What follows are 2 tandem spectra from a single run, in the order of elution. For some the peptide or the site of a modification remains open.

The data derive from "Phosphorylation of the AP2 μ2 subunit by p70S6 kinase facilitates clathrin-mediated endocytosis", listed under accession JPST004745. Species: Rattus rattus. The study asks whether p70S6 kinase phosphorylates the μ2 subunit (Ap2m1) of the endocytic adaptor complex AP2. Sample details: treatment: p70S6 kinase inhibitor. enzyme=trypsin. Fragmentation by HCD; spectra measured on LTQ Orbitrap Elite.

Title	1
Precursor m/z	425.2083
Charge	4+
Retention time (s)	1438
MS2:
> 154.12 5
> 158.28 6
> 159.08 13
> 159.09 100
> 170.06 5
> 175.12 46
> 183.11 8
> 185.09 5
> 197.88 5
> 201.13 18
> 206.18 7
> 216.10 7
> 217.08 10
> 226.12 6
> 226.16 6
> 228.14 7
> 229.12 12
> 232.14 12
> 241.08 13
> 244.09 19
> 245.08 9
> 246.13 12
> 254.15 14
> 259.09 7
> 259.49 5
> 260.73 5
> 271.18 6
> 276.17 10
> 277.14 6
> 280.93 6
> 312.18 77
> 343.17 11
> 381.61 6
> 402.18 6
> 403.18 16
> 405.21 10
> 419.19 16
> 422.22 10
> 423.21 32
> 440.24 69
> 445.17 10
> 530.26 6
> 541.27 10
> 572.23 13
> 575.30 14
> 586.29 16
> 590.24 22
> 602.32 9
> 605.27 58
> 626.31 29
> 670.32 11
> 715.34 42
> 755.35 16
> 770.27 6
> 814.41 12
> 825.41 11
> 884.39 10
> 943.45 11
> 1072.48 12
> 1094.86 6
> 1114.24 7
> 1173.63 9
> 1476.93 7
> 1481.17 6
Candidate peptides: {"RK[Carbamidomethyl]EDEVEEWQHR": 0.35, "[Carbamidomethyl]-RKEDEVEEWQHR": 0.25, "RKED[Carbamidomethyl]EVEEWQHR": 0.10, "RKE[Carbamidomethyl]DEVEEWQHR": 0.05}
These differ only in where the modification sits.
Ions assigned, assuming the first: {"y1 +R": 175.12, "y2 +H": 312.18, "y3 +Q": 440.24, "y4 +W": 626.31, "y5 +E": 755.35, "y6 +E": 884.39, "b4": 586.29, "b5 +E": 715.34, "b6 +V": 814.41, "b7 +E": 943.45, "b8 +E": 1072.48, "y3-H2O": 422.22, "y3-NH3": 423.21, "y9-H2O++": 605.27, "int ED-CO": 217.08, "int EV": 229.12, "int EE-H2O": 241.08, "int ED": 245.08, "int EE": 259.09, "W immonium": 159.09}

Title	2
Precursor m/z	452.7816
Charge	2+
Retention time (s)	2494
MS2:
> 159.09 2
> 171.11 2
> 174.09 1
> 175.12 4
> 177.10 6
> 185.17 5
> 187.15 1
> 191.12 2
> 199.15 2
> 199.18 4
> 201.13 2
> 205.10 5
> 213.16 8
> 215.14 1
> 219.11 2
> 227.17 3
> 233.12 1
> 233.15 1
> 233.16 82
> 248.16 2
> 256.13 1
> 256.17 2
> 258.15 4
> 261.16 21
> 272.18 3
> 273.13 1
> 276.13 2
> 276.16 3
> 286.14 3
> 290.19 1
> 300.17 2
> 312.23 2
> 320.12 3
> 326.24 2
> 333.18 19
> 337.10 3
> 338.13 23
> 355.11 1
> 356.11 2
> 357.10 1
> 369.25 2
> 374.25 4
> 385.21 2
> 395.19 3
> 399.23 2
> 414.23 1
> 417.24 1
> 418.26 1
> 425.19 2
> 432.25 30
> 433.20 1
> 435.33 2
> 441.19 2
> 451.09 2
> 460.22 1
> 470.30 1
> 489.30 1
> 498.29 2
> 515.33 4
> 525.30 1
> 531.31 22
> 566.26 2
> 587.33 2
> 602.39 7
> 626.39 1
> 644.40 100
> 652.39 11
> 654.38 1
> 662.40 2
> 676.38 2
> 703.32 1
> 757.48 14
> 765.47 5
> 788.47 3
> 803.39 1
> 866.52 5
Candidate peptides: {"FILVVGEK": 0.99}
Matched intensity: 69%; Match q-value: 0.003; Termini: one end was not made by the enzyme
Ions assigned: {"y2 +EK": 276.16, "y3 +G": 333.18, "y4 +V": 432.25, "y5 +V": 531.31, "y6 +L": 644.40, "y7 +I": 757.48, "b2 +FI": 261.16, "b3 +L": 374.25, "y2-H2O": 258.15, "y4-H2O": 414.23, "y6-H2O": 626.39, "a2": 233.16, "int LV-CO": 185.17, "int VV": 199.15, "int IL-CO": 199.18, "int LV": 213.16, "int IL": 227.17, "int VVG": 256.17, "int VGE": 286.14, "int LVV": 312.23, "int ILV": 326.24, "int LVVG": 369.25, "int VVGE": 385.21}